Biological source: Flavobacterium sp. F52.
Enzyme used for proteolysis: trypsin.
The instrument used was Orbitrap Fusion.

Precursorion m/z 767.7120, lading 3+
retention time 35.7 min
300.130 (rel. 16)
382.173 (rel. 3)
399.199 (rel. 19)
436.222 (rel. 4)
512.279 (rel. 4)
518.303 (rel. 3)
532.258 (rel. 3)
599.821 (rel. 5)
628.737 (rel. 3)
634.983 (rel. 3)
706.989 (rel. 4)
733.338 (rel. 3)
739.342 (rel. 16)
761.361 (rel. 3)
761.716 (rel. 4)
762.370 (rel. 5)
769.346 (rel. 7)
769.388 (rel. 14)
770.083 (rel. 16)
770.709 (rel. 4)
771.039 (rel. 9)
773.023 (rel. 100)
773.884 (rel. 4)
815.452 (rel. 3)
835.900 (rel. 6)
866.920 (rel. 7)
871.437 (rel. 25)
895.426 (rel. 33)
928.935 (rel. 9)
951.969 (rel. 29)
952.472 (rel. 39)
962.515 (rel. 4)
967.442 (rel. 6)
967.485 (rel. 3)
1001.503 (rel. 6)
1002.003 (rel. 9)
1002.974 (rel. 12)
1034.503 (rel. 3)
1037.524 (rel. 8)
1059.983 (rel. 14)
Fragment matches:
300.130 → b3
382.173 → b4-NH3
399.199 → b4
436.222 → y7^2
512.279 → b5
532.258 → y4
761.716 → prec-H2O^3
773.884 → y14^2
866.920 → y16^2
871.437 → y7
895.426 → y17^2
951.969 → y18^2
952.472 → y18^2+i
1001.503 → y19^2
1002.003 → y19^2+i
1034.503 → y8
Top candidate: NNAVIGGEGN[+0.9840]GGIIYPELHYGR
Probability correct: 80%
Precursor neutral mass: 2300.114 Da